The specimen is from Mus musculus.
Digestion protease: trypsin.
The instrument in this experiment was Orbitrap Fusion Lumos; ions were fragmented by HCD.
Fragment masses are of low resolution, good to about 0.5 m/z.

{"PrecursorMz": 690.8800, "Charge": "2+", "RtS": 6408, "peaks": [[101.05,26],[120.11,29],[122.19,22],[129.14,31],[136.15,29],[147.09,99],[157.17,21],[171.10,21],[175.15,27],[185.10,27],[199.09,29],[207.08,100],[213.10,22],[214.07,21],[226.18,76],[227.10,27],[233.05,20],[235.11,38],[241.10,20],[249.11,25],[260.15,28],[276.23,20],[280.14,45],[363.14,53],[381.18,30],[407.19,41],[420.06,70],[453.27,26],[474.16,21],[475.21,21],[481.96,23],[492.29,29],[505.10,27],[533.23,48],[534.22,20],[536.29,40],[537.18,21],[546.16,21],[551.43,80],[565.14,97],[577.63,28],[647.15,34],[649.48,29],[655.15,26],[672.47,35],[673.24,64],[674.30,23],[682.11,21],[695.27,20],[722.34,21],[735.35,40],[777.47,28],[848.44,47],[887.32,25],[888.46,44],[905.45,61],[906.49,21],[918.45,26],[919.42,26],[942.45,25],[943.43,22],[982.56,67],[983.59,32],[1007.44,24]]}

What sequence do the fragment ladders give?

In neutral form, the 2+ precursor at m/z 690.8800 has a mass of 1379.745 Da.

Beginning at water plus a proton (19.018), read the y ions from the C-terminus:
y1 147.09: +128.07 = K/Q
y2 260.15: +113.06 = L/I
y3 407.19: +147.04 = F
y4 536.29: +129.10 = E
y5 649.48: +113.19 = L/I
y6 777.47: +127.99 = K/Q
y7 905.45: +127.98 = K/Q
MH+ - last y ion: 475.30 = a gap that this step does not resolve

b ladder as read from the N-terminus, with a proton (1.007) as the base:
b2 235.11: +234.10 = maybe A + Y, or F + S, or H + P, or M(+15.99) + S; order not shown
b3 363.14: +128.03 = K/Q

From b 363.14, y 905.45 and the neutral mass: 113.17 = L/I

What the steps support is (234.10 Da)(K/Q)L(K/Q)(K/Q)LEFL(K/Q); they leave the rest open. Leu and Ile weigh the same, so both are written L.

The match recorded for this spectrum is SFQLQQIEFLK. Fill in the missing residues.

234.10: SF, 234.100 by calculation
The whole peptide comes to 1379.745 Da, against 1379.745 measured.

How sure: 99%
Identified fragments: 120.11 (immonium F); 129.14 (y1-H2O); 147.09 (y1); 207.08 (a2); 235.11 (b2); 260.15 (y2); 363.14 (b3); 407.19 (y3); 453.27 (y7++); 536.29 (y4); 649.48 (y5); 682.11 (precursor-H2O++); 777.47 (y6); 905.45 (y7); 906.49 (y7 isotope)